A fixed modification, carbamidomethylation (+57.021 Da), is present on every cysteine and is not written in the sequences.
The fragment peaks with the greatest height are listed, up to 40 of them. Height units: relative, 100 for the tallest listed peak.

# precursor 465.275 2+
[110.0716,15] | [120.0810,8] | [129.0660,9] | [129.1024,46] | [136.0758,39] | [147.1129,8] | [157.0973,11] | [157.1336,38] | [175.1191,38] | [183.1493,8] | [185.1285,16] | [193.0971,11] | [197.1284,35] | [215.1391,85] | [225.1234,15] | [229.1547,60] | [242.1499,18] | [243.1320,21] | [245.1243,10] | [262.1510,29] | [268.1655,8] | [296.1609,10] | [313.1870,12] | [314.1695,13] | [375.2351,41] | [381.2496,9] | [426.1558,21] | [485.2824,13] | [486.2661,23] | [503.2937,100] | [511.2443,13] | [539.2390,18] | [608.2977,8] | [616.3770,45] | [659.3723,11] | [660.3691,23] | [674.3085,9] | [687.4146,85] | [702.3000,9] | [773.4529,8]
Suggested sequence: ELAIQISR
Confidence: near certain, 99%
PTMs: none
Chemical formula: C40H72N12O13
Calculated monoisotopic mass: 928.5342 Da
Explained intensity: 61%
Bond coverage: 6 of 7
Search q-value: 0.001
Fragment matches: {"503.2937": "y4", "215.1391": "a2", "687.4146": "y6", "616.3770": "y5", "375.2351": "y3", "175.1191": "y1", "157.1336": "int. LA-28", "262.1510": "y2", "486.2661": "y4-17", "243.1320": "b2", "242.1499": "int. IQ", "185.1285": "int. LA", "225.1234": "b2-18", "314.1695": "b3", "485.2824": "y4-18", "313.1870": "int. AIQ", "245.1243": "y2-17", "296.1609": "b3-18"}

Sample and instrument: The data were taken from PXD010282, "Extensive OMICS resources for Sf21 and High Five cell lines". The study's record names Spodoptera frugiperda and Trichoplusia ni. The protease used was trypsin. Charge deconvolution was applied to those fragments whose charge was readable.